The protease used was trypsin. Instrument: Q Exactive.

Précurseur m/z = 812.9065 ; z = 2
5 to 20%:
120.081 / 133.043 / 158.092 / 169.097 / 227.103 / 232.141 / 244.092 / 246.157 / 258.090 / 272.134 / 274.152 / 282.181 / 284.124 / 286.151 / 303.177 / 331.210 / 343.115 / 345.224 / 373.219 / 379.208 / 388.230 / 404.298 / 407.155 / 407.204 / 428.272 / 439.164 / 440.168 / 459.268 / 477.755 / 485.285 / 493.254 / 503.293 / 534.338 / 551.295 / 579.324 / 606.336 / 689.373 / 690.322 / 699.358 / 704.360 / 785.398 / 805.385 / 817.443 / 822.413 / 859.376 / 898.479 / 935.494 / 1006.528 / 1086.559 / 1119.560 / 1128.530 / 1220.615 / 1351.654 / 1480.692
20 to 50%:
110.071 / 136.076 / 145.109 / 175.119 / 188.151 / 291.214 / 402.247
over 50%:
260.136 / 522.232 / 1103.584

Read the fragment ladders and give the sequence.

Taking the precursor at m/z 812.9065 with its charge of 2+, we get a neutral mass of 1623.798 Da.

y ladder, read from the C-terminal end, beginning with water plus a proton (19.018):
y1 175.119: +156.101 = R
y2 303.177: +128.058 = Q
y4 579.324: +276.147 = a gap that could be L/I + Y
y6 822.413: +243.089 = a gap that could be D + Q, or E + N, or G + W
y7 935.494: +113.081 = L/I
y8 1006.528: +71.034 = A
y9 1103.584: +97.056 = P
Step from the final y ion to the whole peptide (MH+): 521.22 = an unread stretch

Series: b; read from: N-terminus; start: a proton (1.007):
b1 260.136: +259.129 = D with the terminal +144.10
b2 407.204: +147.068 = F
b3 522.232: +115.028 = D
b5 690.322: +168.090 = a gap that could be A + P

Together the steps give (itraq4)-DFDPAL[gap 243.089][gap 276.147]QR, with each open stretch written as its mass. Read L as L or I.

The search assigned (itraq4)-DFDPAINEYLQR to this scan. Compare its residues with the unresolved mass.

243.089 Da is NE, whose residues add up to 243.086.
276.147 Da is YL, whose residues add up to 276.147.
Its calculated mass is 1623.801 Da, and the precursor gives 1623.798.

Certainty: 99%
Annotated peaks:
175.119,y1 +R
303.177,y2 +Q
579.324,y4 +YL
822.413,y6 +NE
935.494,y7 +I
1006.528,y8 +A
1103.584,y9 +P
260.136,b1 +(itraq4)-D
407.204,b2 +F
522.232,b3 +D
690.322,b5 +PA
158.092,y1-NH3
286.151,y2-NH3
805.385,y6-NH3
1086.559,y9-NH3
785.398,b6-H2O
232.141,a1
379.208,a2
169.097,int. PA
244.092,int. NE
282.181,int. PAI
284.124,int. DPA
407.155,int. NEY
120.081,imm. F
136.076,imm. Y
145.109,cleaved tag